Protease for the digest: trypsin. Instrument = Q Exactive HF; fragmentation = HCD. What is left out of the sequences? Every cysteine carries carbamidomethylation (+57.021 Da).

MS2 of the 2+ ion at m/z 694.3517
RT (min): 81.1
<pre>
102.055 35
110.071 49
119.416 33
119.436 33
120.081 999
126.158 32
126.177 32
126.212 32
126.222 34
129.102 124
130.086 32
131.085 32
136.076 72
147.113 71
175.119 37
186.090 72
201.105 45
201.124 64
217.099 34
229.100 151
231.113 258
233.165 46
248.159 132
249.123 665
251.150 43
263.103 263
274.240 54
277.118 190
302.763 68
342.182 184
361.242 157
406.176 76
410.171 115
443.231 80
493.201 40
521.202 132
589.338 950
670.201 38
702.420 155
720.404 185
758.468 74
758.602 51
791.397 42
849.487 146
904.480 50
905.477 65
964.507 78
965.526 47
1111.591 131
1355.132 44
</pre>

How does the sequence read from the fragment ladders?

Charge 2+ and m/z 694.3517 put the neutral mass of the precursor at 1386.689 Da.

In the y series, reading runs from the C-terminus and begins at water plus a proton (19.018):
y1 147.113: +128.095 = K
y2 248.159: +101.046 = T
y3 361.242: +113.083 = L/I
y5 589.338: +228.096 = a gap that could be D + L/I, or E + V, or M + P, or N + N
y6 702.420: +113.082 = L/I
y7 849.487: +147.067 = F
y8 964.507: +115.020 = D
y9 1111.591: +147.084 = F
Last y ion to whole peptide (MH+): 276.11 = a gap that could be E + F

That gives <gap 276.11>FDFL<gap 228.096>LTK; these steps do not settle the rest. L = Leu or Ile.

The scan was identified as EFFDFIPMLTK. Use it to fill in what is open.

276.11 = EF (calculated 276.111)
228.096 = PM (calculated 228.093)
Total: 1386.689 Da calculated, 1386.689 Da from the precursor.

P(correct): 99%
Matched peaks:
mz,ion
102.055,a1
120.081,immonium F
129.102,y1-H2O
130.086,y1-NH3
147.113,y1
201.105,internal PM-CO
229.100,internal PM
248.159,y2
249.123,a2
263.103,internal FD
277.118,b2
342.182,internal IPM
361.242,y3
406.176,b3-H2O
410.171,internal FFD
443.231,internal PMLT
521.202,b4-H2O
589.338,y5
702.420,y6
849.487,y7
964.507,y8
1111.591,y9